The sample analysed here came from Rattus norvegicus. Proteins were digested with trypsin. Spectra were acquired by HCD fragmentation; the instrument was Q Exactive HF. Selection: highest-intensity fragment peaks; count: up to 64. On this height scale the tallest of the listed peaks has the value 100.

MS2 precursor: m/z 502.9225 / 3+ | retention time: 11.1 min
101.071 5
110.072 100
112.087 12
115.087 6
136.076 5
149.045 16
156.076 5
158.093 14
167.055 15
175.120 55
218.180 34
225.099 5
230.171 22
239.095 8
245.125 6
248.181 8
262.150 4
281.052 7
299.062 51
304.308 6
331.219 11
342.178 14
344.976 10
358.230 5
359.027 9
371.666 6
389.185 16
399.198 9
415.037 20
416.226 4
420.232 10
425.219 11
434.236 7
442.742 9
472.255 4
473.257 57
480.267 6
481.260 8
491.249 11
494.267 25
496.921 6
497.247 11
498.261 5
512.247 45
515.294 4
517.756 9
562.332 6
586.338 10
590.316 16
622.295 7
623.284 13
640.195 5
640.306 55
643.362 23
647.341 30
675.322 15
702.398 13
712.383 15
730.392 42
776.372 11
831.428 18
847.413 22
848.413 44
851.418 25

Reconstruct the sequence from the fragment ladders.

For precursor m/z 502.9225 and charge 3+: neutral mass 1505.746 Da.

Take water plus a proton (19.018) as the start and read the y series from the C-terminus:
y1 175.120: +156.102 = R
y2 262.150: +87.030 = S
y3 425.219: +163.069 = Y
y4 512.247: +87.028 = S
y5 640.306: +128.059 = Q
The whole peptide (MH+) lies 866.45 above the last y ion, matching a gap, not read here

Reading the b ions from the N-terminus, with a proton (1.007) as the start:
b1 358.230: +357.223 = Q with the terminal +229.16
b2 473.257: +115.027 = D
b3 586.338: +113.081 = L/I
b4 643.362: +57.024 = G
b5 730.392: +87.030 = S

The complement of y 640.306 lies 137.06 from b 730.392: H

Spectrum assigned to [TMT6plex]-QDLGSHQSYSR (calc. 1505.743 Da). These steps cannot tell L from I.

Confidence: 99%
Marked peaks: imm. Q = 101.071, imm. H = 110.072, imm. R-NH3 = 112.087, imm. Y = 136.076, y1-NH3 = 158.093, y1 = 175.120, internal SH = 225.099, whole tag = 230.171, y2-NH3 = 245.125, y2 = 262.150, b1 = 358.230, y6++ = 389.185, y3 = 425.219, b6++ = 434.236, b2 = 473.257, parent-H2O+++ = 496.921, parent-NH3+++ = 497.247, b7++ = 498.261, y4 = 512.247, y9++ = 517.756, b3 = 586.338, y5-H2O = 622.295, y5-NH3 = 623.284, y5 = 640.306, b4 = 643.362, a5 = 702.398, b5-H2O = 712.383, b5 = 730.392